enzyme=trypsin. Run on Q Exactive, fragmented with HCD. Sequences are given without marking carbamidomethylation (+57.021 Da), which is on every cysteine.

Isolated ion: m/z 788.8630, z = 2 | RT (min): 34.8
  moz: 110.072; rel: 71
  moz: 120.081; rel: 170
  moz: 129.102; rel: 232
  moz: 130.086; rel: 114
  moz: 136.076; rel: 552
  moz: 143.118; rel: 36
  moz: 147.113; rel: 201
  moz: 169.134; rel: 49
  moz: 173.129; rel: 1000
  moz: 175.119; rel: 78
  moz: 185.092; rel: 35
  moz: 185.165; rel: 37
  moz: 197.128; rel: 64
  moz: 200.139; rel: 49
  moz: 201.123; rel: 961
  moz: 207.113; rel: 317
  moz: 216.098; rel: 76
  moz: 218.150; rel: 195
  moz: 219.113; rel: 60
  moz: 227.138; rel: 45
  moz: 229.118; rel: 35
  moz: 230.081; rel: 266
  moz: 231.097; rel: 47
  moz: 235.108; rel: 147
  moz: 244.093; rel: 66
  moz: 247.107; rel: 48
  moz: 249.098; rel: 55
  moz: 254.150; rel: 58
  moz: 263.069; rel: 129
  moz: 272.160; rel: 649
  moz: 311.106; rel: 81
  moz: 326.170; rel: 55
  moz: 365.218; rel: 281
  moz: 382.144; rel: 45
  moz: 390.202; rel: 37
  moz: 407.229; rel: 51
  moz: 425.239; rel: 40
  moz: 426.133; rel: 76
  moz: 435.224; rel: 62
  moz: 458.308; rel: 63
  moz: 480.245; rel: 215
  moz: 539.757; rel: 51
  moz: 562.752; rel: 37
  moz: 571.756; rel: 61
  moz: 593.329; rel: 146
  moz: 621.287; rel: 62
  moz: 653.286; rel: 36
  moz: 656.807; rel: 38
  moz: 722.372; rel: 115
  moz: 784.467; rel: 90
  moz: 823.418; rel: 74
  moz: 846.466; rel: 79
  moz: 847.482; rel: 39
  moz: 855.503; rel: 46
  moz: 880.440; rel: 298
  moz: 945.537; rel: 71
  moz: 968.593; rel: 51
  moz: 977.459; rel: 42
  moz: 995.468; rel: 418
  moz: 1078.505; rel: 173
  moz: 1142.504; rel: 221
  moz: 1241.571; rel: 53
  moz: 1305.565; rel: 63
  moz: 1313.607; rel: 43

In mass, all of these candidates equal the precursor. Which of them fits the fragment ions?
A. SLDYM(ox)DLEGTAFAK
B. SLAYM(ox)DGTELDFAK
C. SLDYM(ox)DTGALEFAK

SLAYM(ox)DGTELDFAK (B). Matched b and y fragment ions: 4 for A, 16 for B and 4 for C.

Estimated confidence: 99%
What each peak is: immonium F 120.08, y(1)-H2O 129.10, y(1)-NH3 130.09, immonium Y 136.08, y(1) 147.11, a(2) 173.13, y(2)-H2O 200.14, b(2) 201.12, int AY-CO 207.11, y(2) 218.15, int FA 219.11, int LD 229.12, int TE 231.10, int AY 235.11, b(3)-H2O 254.15, int M(ox)D 263.07, b(3) 272.16, int YM(ox) 311.11, y(3) 365.22, int AYM(ox) 382.14, a(4) 407.23, int YM(ox)D 426.13, b(4) 435.22, y(4) 480.25, y(10)-CH4SO(2+) 539.76, y(10)-H2O(2+) 562.75, y(10)(2+) 571.76, y(5) 593.33, y(11)-CH4SO(2+) 621.29, y(11)(2+) 653.29, y(6) 722.37, y(7) 823.42, y(8) 880.44, y(9)-H2O 977.46, y(9) 995.47, y(10)-CH4SO 1078.51, y(10) 1142.50, y(11)-CH4SO 1241.57, y(11) 1305.57